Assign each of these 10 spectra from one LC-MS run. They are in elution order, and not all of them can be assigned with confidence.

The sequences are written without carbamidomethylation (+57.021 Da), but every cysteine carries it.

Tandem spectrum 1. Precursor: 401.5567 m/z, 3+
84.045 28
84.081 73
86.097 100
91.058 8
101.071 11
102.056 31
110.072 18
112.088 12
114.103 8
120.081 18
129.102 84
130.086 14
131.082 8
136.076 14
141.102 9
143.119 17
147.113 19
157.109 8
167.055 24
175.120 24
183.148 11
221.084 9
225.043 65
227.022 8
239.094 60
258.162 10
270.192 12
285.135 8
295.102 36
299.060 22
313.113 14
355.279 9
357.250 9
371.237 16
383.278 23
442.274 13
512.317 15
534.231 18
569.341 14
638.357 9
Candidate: [+27.9949]-REYGPSKPLK
Estimated probability: 25%
Precursor neutral mass: 1201.648 Da
Identified fragments:
84.045 28 Imm-E-H2O
84.081 73 Imm-K-NH3
86.097 100 Imm-L/I
91.058 8 none
101.071 11 none
102.056 31 Imm-E
110.072 18 none
112.088 12 Imm-R-NH3
114.103 8 none
120.081 18 none
129.102 84 y1-H2O
130.086 14 y1-NH3
131.082 8 none
136.076 14 Imm-Y
141.102 9 none
143.119 17 none
147.113 19 y1
157.109 8 a1
167.055 24 none
175.120 24 none
183.148 11 none
221.084 9 none
225.043 65 none
227.022 8 none
239.094 60 none
258.162 10 none
270.192 12 none
285.135 8 none
295.102 36 none
299.060 22 none
313.113 14 none
355.279 9 none
357.250 9 y3
371.237 16 none
383.278 23 none
442.274 13 none
512.317 15 none
534.231 18 b4
569.341 14 none
638.357 9 none

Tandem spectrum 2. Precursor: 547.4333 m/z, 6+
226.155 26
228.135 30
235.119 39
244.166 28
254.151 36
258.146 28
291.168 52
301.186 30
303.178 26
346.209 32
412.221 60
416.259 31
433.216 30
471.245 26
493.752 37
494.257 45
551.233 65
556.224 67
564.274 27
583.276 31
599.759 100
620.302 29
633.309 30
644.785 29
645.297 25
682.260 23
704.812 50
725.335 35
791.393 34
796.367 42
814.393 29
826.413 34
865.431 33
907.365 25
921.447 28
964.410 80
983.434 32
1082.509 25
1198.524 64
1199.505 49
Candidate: none found
Precursor neutral mass: 3278.556 Da

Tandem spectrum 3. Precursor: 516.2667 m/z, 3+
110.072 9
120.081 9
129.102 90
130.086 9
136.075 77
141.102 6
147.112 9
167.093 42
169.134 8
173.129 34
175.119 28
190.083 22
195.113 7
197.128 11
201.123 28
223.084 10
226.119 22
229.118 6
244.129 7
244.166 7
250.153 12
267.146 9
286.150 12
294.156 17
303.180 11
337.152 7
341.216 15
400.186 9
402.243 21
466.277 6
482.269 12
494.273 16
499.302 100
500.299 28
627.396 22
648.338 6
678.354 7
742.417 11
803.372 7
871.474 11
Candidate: [+27.9949]-KQDLYEDKPVQR
Estimated probability: 60%
Precursor neutral mass: 1545.778 Da
Identified fragments:
110.072 9 none
120.081 9 none
129.102 90 a1
130.086 9 none
136.075 77 Imm-Y
141.102 6 none
147.112 9 none
167.093 42 none
169.134 8 int PV-CO
173.129 34 none
175.119 28 y1
190.083 22 none
195.113 7 none
197.128 11 int PV
201.123 28 int DL-CO
223.084 10 none
226.119 22 none
229.118 6 int DL
244.129 7 int DK
244.166 7 none
250.153 12 y4(2+)
267.146 9 b2-H2O
286.150 12 y2-NH3
294.156 17 none
303.180 11 y2
337.152 7 none
341.216 15 none
400.186 9 b3
402.243 21 y3
466.277 6 none
482.269 12 y4-NH3
494.273 16 none
499.302 100 y4
500.299 28 none
627.396 22 y5
648.338 6 none
678.354 7 none
742.417 11 y6
803.372 7 none
871.474 11 y7

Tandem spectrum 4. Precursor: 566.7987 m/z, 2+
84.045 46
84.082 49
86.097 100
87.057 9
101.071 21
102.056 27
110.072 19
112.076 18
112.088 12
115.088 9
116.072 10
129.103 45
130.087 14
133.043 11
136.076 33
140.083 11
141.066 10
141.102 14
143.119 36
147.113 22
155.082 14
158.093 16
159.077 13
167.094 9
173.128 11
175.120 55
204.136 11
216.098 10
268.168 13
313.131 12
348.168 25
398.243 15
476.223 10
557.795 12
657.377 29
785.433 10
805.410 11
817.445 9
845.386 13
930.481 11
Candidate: [+27.9949]-YRQPTNGIR
Estimated probability: 75%
Precursor neutral mass: 1131.583 Da
Identified fragments:
84.045 46 Imm-Q-NH3
84.082 49 none
86.097 100 Imm-L/I
87.057 9 Imm-N
101.071 21 Imm-Q
102.056 27 none
110.072 19 none
112.076 18 none
112.088 12 Imm-R-NH3
115.088 9 none
116.072 10 none
129.103 45 none
130.087 14 none
133.043 11 none
136.076 33 Imm-Y
140.083 11 none
141.066 10 none
141.102 14 none
143.119 36 none
147.113 22 none
155.082 14 none
158.093 16 y1-NH3
159.077 13 none
167.094 9 none
173.128 11 none
175.120 55 y1
204.136 11 none
216.098 10 none
268.168 13 none
313.131 12 none
348.168 25 b2
398.243 15 none
476.223 10 b3
557.795 12 precursor-H2O(2+)
657.377 29 y6
785.433 10 y7
805.410 11 none
817.445 9 none
845.386 13 b7
930.481 11 none

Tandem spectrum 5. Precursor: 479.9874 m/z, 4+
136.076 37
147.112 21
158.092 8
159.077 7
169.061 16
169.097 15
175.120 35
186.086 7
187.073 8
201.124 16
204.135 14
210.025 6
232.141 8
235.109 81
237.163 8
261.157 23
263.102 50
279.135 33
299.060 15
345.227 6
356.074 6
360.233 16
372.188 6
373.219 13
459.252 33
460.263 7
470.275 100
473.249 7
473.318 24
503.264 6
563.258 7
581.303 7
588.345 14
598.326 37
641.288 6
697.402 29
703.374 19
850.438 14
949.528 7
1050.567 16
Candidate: VNSGENAGHTVFDDIGRK as its M+1 isotope
Estimated probability: 90%
Chemical formula: C80H126N26O29
Species: Trypanosoma brucei
Precursor neutral mass: 1915.920 Da (M+1 peak)
Identified fragments:
136.076 37 none
147.112 21 y1
158.092 8 none
159.077 7 none
169.061 16 none
169.097 15 none
175.120 35 none
186.086 7 none
187.073 8 none
201.124 16 none
204.135 14 none
210.025 6 none
232.141 8 none
235.109 81 none
237.163 8 y4(2+)
261.157 23 none
263.102 50 none
279.135 33 none
299.060 15 none
345.227 6 none
356.074 6 none
360.233 16 y3
372.188 6 none
373.219 13 none
459.252 33 none
460.263 7 none
470.275 100 none
473.249 7 none
473.318 24 y4
503.264 6 none
563.258 7 none
581.303 7 none
588.345 14 y5
598.326 37 none
641.288 6 none
697.402 29 none
703.374 19 y6
850.438 14 y7
949.528 7 none
1050.567 16 none

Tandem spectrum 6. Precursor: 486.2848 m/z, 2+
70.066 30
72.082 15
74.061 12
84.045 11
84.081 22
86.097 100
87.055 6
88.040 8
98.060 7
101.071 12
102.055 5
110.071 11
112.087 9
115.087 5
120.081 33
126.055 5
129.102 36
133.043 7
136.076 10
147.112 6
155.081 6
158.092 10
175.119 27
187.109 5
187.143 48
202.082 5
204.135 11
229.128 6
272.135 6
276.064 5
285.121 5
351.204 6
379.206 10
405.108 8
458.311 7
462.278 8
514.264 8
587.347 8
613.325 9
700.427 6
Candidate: [+27.9949]-SRLEVIAR
Estimated probability: 80%
Precursor neutral mass: 970.555 Da
Identified fragments:
70.066 30 none
72.082 15 Imm-V
74.061 12 none
84.045 11 Imm-E-H2O
84.081 22 none
86.097 100 Imm-L/I
87.055 6 none
88.040 8 a1
98.060 7 none
101.071 12 none
102.055 5 Imm-E
110.071 11 none
112.087 9 Imm-R-NH3
115.087 5 none
120.081 33 none
126.055 5 none
129.102 36 none
133.043 7 none
136.076 10 none
147.112 6 none
155.081 6 none
158.092 10 y1-NH3
175.119 27 y1
187.109 5 none
187.143 48 none
202.082 5 none
204.135 11 none
229.128 6 y2-NH3
272.135 6 b2
276.064 5 none
285.121 5 none
351.204 6 none
379.206 10 none
405.108 8 none
458.311 7 y4
462.278 8 none
514.264 8 b4
587.347 8 y5
613.325 9 b5
700.427 6 y6

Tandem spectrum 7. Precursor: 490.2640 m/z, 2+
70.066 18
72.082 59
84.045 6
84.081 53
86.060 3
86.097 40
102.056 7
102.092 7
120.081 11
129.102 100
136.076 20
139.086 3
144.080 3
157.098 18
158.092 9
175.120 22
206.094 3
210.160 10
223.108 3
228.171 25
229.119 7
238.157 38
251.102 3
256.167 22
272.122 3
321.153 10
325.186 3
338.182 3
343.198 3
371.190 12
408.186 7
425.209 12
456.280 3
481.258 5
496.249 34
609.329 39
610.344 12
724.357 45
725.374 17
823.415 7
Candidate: [+27.9949]-KVDLASYR
Estimated probability: 90%
Chemical formula: C43H70N12O14
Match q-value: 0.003
Species: Trypanosoma brucei
Precursor neutral mass: 978.513 Da
Identified fragments:
70.066 18 none
72.082 59 Imm-V
84.045 6 none
84.081 53 Imm-K-NH3
86.060 3 none
86.097 40 Imm-L/I
102.056 7 none
102.092 7 none
120.081 11 none
129.102 100 a1
136.076 20 Imm-Y
139.086 3 none
144.080 3 none
157.098 18 b1
158.092 9 y1-NH3
175.120 22 y1
206.094 3 none
210.160 10 none
223.108 3 int SY-CO
228.171 25 a2
229.119 7 int DL
238.157 38 b2-H2O
251.102 3 int SY
256.167 22 b2
272.122 3 none
321.153 10 y2-NH3
325.186 3 none
338.182 3 y2
343.198 3 a3
371.190 12 b3
408.186 7 y3-NH3
425.209 12 y3
456.280 3 none
481.258 5 precursor-H2O(2+)
496.249 34 y4
609.329 39 y5
610.344 12 none
724.357 45 y6
725.374 17 none
823.415 7 y7

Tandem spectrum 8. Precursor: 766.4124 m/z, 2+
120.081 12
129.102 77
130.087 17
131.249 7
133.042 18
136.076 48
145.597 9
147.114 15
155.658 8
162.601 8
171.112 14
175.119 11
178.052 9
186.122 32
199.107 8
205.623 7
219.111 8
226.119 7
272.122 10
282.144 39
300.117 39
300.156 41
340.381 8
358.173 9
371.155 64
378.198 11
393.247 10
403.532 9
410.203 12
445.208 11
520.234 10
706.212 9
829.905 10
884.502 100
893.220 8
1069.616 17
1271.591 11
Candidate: [+27.9949]-GITYGKPNTAGVLGR
Estimated probability: 35%
Precursor neutral mass: 1530.810 Da
Identified fragments:
120.081 12 none
129.102 77 none
130.087 17 none
131.249 7 none
133.042 18 none
136.076 48 Imm-Y
145.597 9 none
147.114 15 none
155.658 8 none
162.601 8 none
171.112 14 a2
175.119 11 y1
178.052 9 none
186.122 32 int GK
199.107 8 b2
205.623 7 none
219.111 8 none
226.119 7 none
272.122 10 none
282.144 39 b3-H2O
300.117 39 none
300.156 41 b3
340.381 8 none
358.173 9 none
371.155 64 none
378.198 11 none
393.247 10 none
403.532 9 none
410.203 12 none
445.208 11 b4-H2O
520.234 10 b5
706.212 9 none
829.905 10 none
884.502 100 y9
893.220 8 none
1069.616 17 y11
1271.591 11 none

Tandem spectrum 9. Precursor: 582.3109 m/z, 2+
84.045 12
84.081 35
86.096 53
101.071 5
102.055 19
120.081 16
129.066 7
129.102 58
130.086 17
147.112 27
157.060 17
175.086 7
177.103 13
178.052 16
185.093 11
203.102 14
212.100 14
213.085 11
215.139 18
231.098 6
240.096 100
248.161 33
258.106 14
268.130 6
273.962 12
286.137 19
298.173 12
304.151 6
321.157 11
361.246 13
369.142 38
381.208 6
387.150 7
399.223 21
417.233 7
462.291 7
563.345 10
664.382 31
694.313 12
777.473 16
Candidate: [+27.9949]-GATEITTTITK
Estimated probability: 90%
Chemical formula: C49H86N12O20
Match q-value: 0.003
Species: Bos taurus
Precursor neutral mass: 1162.607 Da
Identified fragments:
84.045 12 Imm-E-H2O
84.081 35 Imm-K-NH3
86.096 53 Imm-L/I
101.071 5 none
102.055 19 Imm-E
120.081 16 none
129.066 7 a2
129.102 58 y1-H2O
130.086 17 y1-NH3
147.112 27 y1
157.060 17 b2
175.086 7 none
177.103 13 none
178.052 16 none
185.093 11 int TT-H2O
203.102 14 int TT
212.100 14 none
213.085 11 int TE-H2O
215.139 18 int IT
231.098 6 int TE
240.096 100 b3-H2O
248.161 33 y2
258.106 14 b3
268.130 6 none
273.962 12 none
286.137 19 int TTT-H2O
298.173 12 none
304.151 6 int TTT
321.157 11 none
361.246 13 y3
369.142 38 b4-H2O
381.208 6 none
387.150 7 b4
399.223 21 none
417.233 7 int ITTT
462.291 7 y4
563.345 10 y5
664.382 31 y6
694.313 12 none
777.473 16 y7

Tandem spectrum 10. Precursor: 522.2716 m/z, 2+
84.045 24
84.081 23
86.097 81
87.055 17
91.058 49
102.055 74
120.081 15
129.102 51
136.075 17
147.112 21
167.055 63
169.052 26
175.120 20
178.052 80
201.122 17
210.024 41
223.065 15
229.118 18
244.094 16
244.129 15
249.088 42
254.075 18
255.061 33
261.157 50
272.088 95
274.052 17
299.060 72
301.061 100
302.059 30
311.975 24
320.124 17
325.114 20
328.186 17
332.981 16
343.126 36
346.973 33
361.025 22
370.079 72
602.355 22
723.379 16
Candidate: [+27.9949]-NEAVLDINK
Estimated probability: 75%
Precursor neutral mass: 1042.529 Da
Identified fragments:
84.045 24 Imm-E-H2O
84.081 23 Imm-K-NH3
86.097 81 Imm-L/I
87.055 17 Imm-N
91.058 49 none
102.055 74 Imm-E
120.081 15 none
129.102 51 y1-H2O
136.075 17 none
147.112 21 y1
167.055 63 none
169.052 26 none
175.120 20 none
178.052 80 none
201.122 17 none
210.024 41 none
223.065 15 none
229.118 18 none
244.094 16 a2
244.129 15 y2-NH3
249.088 42 none
254.075 18 b2-H2O
255.061 33 b2-NH3
261.157 50 y2
272.088 95 b2
274.052 17 none
299.060 72 none
301.061 100 none
302.059 30 none
311.975 24 none
320.124 17 none
325.114 20 b3-H2O
328.186 17 int VLD
332.981 16 none
343.126 36 b3
346.973 33 none
361.025 22 none
370.079 72 none
602.355 22 y5
723.379 16 none

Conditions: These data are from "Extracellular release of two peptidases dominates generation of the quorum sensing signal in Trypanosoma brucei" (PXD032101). The sample under study is from Trypanosoma brucei. The study asks which peptidases bloodstream Trypanosoma brucei release, since these generate the oligopeptide quorum-sensing signal that drives stumpy-form differentiation. Proteins released into serum-free medium by slender forms, stumpy forms and stumpy forms 3 h or 6 h into differentiation were analysed in biological triplicate. Candidate peptidases were then tested by inducible overexpression and knockout in mouse infections. Sample conditions: material: culture supernatant (released proteins); medium: Creek's Minimal Medium without serum; time: stumpy form; extract: acetone-precipitated protein, in-gel trypsin digest. Digest: trypsin. Run on Q Exactive.